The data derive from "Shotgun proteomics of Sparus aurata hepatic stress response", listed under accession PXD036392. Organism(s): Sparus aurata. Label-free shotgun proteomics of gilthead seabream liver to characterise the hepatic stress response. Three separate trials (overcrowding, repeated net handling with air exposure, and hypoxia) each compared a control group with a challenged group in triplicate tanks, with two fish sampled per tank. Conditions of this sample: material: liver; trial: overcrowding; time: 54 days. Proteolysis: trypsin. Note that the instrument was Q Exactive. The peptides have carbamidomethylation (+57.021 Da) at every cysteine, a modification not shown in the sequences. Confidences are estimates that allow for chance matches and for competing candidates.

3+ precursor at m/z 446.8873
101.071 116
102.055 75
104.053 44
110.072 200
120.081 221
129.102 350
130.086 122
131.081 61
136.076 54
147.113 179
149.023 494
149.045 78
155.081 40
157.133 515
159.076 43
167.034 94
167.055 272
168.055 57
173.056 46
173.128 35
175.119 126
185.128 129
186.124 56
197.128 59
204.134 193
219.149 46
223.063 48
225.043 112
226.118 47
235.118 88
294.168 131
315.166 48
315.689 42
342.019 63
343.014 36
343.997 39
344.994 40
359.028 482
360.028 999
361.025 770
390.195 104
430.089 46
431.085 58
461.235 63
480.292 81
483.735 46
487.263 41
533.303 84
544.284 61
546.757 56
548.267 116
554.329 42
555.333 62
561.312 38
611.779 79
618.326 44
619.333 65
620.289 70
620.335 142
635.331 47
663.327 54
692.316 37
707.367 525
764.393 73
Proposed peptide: VFREMQSAGEGK
Reliability: confident, 99%
Mass error: +0.2 ppm | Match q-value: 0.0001 | Protein's organism: Sparus aurata | Measured neutral mass: 1337.640 Da
Matched peaks:
y1 +K	147.113
y2 +G	204.134
y4 +GE	390.195
y5 +A	461.235
y6 +S	548.267
y10^2	546.757
y11^2 +F	620.289
b5	663.327
y1-H2O	129.102
y1-NH3	130.086
y2-H2O	186.124
y3-H2O	315.166
y11-NH3^2	611.779
a2	219.149
a5	635.331
Imm-Q	101.071
Imm-E	102.055
Imm-M	104.053
Imm-F	120.081